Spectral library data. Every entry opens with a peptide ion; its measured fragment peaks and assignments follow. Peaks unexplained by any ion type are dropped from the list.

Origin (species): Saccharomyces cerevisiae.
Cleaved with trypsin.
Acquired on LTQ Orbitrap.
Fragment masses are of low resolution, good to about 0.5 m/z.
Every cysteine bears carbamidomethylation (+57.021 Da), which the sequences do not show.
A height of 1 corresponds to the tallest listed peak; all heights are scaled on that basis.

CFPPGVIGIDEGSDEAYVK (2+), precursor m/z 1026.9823
	873.6 [1.000] = y17 2+
	1395.7 [0.126] = y13
	1282.6 [0.116] = y12
	1112.6 [0.071] = y10
	1745.9 [0.056] = y17
	658.3 [0.055] = b6
	941.5 [0.052] = b9
	997.6 [0.047] = y9
	771.6 [0.039] = b7
	1644.7 [0.014] = b16
Assignment confidence: almost certain, 99%